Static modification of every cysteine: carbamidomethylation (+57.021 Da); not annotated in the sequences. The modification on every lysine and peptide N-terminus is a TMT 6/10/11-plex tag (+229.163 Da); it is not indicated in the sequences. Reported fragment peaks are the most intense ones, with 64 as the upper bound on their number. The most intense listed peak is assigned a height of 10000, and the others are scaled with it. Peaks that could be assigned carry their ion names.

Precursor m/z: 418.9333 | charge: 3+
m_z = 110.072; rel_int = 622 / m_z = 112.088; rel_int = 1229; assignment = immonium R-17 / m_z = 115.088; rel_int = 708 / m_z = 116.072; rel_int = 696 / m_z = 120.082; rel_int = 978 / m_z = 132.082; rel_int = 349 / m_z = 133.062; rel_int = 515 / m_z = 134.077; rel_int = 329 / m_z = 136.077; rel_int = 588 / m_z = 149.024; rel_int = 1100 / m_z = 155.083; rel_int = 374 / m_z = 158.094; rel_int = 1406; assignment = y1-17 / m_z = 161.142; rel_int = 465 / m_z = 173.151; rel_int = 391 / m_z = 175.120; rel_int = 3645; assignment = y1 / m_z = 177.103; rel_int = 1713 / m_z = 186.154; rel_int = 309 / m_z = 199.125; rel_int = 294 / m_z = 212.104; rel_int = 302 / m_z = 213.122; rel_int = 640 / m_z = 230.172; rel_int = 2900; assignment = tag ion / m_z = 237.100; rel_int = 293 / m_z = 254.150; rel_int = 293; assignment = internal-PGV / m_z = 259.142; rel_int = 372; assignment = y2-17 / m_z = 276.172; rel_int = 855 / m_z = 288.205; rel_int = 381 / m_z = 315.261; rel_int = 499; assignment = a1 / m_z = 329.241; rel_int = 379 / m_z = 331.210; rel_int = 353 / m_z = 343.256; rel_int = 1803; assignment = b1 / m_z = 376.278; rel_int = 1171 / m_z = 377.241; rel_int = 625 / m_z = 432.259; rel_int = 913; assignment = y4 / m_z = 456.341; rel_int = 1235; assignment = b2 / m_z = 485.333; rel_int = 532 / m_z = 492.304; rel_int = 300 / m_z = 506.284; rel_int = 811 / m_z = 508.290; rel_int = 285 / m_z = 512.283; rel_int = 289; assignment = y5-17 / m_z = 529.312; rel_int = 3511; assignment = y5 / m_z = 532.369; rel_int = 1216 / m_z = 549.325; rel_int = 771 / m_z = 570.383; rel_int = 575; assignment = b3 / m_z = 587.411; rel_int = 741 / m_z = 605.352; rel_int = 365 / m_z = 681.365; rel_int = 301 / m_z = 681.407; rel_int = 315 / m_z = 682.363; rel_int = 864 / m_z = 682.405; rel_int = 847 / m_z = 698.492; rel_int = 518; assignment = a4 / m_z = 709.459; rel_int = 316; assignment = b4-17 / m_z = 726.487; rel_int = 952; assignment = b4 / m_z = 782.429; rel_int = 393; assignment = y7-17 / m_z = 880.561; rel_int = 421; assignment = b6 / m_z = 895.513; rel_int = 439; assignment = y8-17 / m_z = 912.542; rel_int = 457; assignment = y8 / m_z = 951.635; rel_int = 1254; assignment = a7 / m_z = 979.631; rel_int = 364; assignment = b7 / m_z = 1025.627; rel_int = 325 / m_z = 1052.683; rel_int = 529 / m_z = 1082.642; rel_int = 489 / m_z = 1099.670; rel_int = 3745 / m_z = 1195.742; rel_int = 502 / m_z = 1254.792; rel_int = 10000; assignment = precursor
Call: LLNRPGVTR
Est. probability: 0.99
Mods: only the fixed ones
Elemental formula: C52[13C]4H100N17[15N]O14
Theoretical neutral mass: 1253.7771 Da
Precursor mass error: +0.8 ppm
Intensity explained: 55%
Residues whose order the peaks leave open: none

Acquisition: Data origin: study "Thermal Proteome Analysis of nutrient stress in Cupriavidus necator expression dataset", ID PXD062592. Taxon: Cupriavidus necator H16. Sample details: strain: H16; material: cells. The proteins had been digested by trypsin. Spectra from Q Exactive. The peak lists were processed by MaxQuant, which moves fragments of known charge to their 1+ m/z.